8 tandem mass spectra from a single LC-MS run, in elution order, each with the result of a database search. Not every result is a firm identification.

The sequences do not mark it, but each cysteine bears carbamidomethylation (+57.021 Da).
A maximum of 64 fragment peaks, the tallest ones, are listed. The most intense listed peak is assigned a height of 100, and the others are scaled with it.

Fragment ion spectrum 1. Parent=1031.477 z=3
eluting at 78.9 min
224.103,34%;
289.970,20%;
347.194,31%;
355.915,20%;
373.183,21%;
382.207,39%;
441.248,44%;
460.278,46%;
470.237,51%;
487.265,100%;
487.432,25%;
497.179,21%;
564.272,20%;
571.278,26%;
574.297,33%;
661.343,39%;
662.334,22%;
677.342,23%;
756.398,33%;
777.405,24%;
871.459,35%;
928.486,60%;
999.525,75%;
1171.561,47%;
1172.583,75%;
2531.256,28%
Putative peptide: SPGGGLHAQASSHTDAGSNWGDAGPLSSPGGTR picked at isotope +3
Probability: 40%
Next best: SPGGGLHAQASSHTDAGSN(+0.98)WGDAGPLSSPGGTR picked at isotope +2 (confidence 15%)
Either deamidation, or the instrument picked a heavier isotope.
Matched peaks (top candidate):
b3-H2O: 224.10
y4-NH3: 373.18
int. PGGGL: 382.21
y5-NH3: 470.24
y5: 487.27
y6: 574.30
b8: 677.34
y8-H2O: 756.40
y9: 871.46
y10: 928.49
y11: 999.53
y13: 1171.56

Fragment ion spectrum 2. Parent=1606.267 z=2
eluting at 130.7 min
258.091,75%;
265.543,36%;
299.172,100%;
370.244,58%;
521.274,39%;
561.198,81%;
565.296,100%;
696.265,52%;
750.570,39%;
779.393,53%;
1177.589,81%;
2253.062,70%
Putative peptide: LANVPCTSDPVSTNTFTLDNGNIVDTTTSR picked at isotope +1
Probability: 45%
Next best: LANVPCTSDPVSTN(+0.98)TFTLDNGNIVDTTTSR (confidence 10%)
Either deamidation, or the instrument picked a heavier isotope.
Matched peaks (top candidate):
int. PC: 258.09
b3: 299.17
int. PCTSD: 561.20
y5: 565.30
y7: 779.39
y11: 1177.59

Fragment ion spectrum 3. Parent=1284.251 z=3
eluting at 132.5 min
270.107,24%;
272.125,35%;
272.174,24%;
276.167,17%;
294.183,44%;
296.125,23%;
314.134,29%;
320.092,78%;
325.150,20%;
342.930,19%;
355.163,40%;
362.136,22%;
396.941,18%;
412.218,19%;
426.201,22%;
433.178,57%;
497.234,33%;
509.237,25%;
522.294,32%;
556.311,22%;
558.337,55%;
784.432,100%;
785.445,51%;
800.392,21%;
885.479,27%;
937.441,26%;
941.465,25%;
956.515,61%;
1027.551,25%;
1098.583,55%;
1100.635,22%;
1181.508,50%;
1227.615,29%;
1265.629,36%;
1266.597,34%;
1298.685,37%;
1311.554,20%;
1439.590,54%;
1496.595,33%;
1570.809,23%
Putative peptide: RPPAGAEEEEDEEGPDTAAADAAAEAAEAAATPEGAAALR picked at isotope +2
Probability: 90%
Matched peaks:
int. GPD: 270.11
int. AAE: 272.13
int. PDT-H2O: 296.13
int. PDT: 314.13
int. PEGA: 355.16
int. PEGAAA: 497.23
y6: 558.34
y8: 784.43
y9: 885.48
b9: 937.44
y10: 956.52
y11: 1027.55
y12: 1098.58
b11: 1181.51
y14: 1298.69
b27 2+: 1311.55
b13: 1439.59
b14: 1496.60

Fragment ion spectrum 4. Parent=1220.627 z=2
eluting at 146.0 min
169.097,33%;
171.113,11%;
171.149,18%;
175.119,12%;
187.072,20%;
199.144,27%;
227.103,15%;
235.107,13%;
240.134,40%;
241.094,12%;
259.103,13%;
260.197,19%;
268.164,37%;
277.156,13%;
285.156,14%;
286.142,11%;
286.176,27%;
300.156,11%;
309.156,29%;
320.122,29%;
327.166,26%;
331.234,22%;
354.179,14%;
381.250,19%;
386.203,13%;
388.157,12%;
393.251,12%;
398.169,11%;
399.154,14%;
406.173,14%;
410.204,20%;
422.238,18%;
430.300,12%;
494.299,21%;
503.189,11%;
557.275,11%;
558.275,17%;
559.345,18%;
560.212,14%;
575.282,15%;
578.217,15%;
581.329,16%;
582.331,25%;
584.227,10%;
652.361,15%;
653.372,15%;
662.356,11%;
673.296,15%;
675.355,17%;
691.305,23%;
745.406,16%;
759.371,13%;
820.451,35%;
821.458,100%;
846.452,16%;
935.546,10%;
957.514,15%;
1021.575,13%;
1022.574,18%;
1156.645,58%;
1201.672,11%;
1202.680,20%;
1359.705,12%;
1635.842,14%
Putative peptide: IGGGSFGDIYLGTNIQTGEEVAIK picked at isotope +1
Probability: 90%
Matched peaks:
b2: 171.11
y2: 260.20
b4: 285.16
y3: 331.23
b5-H2O: 354.18
y4: 430.30
b7-H2O: 558.28
y5: 559.35
b8-H2O: 673.30
b8: 691.31
y7: 745.41
y8: 846.45
y13: 1359.71
y15: 1635.84

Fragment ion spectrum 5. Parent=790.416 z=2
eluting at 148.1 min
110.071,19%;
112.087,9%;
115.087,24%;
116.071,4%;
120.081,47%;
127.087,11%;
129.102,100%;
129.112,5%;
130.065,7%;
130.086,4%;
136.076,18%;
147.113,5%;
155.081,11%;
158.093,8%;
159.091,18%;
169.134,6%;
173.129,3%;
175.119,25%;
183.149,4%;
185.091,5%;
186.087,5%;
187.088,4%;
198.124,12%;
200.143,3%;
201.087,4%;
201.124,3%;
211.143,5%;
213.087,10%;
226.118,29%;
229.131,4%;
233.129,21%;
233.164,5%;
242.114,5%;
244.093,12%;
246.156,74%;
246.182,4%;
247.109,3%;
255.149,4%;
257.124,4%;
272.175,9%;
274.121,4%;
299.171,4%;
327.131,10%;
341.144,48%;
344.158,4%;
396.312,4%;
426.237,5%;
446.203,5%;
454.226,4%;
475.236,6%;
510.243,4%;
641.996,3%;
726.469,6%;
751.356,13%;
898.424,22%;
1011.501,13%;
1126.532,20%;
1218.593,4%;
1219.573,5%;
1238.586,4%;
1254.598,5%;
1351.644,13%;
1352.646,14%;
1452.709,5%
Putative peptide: VKPQDIFGFWDAR picked at isotope +1
Probability: 98%
Matched peaks:
imm R-NH3: 112.09
imm F: 120.08
imm R: 129.11
y1-NH3: 158.09
imm W: 159.09
y1: 175.12
b2-NH3: 211.14
y2-NH3: 229.13
y2: 246.16
int. PQD: 341.14
y3-NH3: 344.16
int. PQDI: 454.23
y6: 751.36
y7: 898.42
y8: 1011.50
y9: 1126.53
y10: 1254.60
y11: 1351.64
y11 13C: 1352.65

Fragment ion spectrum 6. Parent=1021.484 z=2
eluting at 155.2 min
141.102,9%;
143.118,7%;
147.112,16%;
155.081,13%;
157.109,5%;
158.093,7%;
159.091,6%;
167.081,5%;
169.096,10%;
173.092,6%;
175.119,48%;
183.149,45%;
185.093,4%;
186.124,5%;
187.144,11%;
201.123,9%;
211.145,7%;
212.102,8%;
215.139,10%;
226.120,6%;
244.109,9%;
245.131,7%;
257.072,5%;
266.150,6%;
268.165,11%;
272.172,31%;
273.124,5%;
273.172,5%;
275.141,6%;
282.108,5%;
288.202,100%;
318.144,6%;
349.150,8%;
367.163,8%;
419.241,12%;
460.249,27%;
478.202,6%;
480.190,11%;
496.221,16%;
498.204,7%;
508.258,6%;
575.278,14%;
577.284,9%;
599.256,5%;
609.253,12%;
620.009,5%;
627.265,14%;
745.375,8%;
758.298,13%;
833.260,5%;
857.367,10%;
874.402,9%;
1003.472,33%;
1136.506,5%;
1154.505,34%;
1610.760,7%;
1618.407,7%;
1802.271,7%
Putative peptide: YGPIGWNVPYGFDDGDLR picked at isotope +1
Probability: 85%
Matched peaks:
y1-H2O: 157.11
y1-NH3: 158.09
imm W: 159.09
y1: 175.12
int. GPI: 268.17
y2: 288.20
b3: 318.14
y4: 460.25
y5: 575.28
y10-H2O: 1136.51
y10: 1154.51

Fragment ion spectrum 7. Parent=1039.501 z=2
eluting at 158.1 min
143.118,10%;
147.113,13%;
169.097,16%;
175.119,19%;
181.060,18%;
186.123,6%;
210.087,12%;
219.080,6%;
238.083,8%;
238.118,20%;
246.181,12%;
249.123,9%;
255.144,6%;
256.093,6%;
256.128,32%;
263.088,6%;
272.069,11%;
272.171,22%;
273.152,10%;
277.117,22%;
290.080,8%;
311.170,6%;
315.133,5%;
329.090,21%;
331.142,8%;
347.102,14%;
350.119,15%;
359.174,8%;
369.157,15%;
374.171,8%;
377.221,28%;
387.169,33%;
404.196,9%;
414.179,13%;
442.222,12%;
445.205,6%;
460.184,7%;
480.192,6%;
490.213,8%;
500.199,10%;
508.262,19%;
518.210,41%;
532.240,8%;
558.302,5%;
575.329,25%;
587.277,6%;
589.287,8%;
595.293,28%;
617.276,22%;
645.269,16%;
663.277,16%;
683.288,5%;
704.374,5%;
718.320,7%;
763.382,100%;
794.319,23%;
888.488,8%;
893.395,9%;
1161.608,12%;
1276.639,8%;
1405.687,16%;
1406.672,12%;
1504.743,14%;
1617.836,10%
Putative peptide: ECGILVEDCIALEGPVFR picked at isotope +1
Probability: 90%
Matched peaks:
y1: 175.12
b2-H2O: 272.07
b2: 290.08
b3-H2O: 329.09
b3: 347.10
b4: 460.18
y5-NH3: 558.30
y5: 575.33
y6: 704.37
y8: 888.49
y10: 1161.61
y11: 1276.64
y12: 1405.69
y13: 1504.74
y14: 1617.84

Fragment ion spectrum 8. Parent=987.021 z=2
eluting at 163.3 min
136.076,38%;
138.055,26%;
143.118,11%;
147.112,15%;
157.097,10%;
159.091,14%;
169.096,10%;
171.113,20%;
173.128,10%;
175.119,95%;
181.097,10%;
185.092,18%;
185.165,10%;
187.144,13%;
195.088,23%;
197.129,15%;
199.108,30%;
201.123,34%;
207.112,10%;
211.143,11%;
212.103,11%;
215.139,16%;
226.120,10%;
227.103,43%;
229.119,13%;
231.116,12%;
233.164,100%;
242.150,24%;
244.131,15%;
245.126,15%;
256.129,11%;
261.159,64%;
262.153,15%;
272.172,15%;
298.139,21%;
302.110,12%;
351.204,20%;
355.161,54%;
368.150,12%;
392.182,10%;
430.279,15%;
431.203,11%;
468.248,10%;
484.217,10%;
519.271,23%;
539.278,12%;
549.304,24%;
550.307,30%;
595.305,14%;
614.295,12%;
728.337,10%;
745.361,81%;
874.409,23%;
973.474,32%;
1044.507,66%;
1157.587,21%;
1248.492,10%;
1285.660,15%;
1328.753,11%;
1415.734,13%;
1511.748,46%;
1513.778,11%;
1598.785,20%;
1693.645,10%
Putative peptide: FLISPEQLAVEPEAWSR picked at isotope +1
Probability: 99%
Matched peaks:
int. AV-CO: 143.12
int. SP-CO: 157.10
imm W: 159.09
int. AV: 171.11
int. IS-CO: 173.13
y1: 175.12
int. SP: 185.09
int. PE-CO: 199.11
int. IS: 201.12
int. PE: 227.10
int. VE: 229.12
a2: 233.16
int. QL: 242.15
y2-NH3: 245.13
b2: 261.16
y2: 262.15
int. PEA: 298.14
int. PEQ: 355.16
y3-NH3: 431.20
int. PEQL: 468.25
int. PEAW: 484.22
y4: 519.27
int. PEQLA: 539.28
y6-NH3: 728.34
y6: 745.36
y7: 874.41
y8: 973.47
y9: 1044.51
y10: 1157.59
y11: 1285.66
y13: 1511.75
y14: 1598.79

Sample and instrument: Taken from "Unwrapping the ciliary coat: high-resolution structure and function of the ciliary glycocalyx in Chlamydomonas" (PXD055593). Material from Chlamydomonas reinhardtii was analysed. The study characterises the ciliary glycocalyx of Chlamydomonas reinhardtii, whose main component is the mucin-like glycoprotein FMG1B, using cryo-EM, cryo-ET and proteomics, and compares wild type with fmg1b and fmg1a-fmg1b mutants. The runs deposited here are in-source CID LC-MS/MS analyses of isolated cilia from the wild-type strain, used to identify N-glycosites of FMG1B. Sample details: strain: M32; genotype: wild type; material: isolated cilia. Digestion protease: trypsin. The measurements used Q Exactive HF as the mass spectrometer and HCD for fragmentation.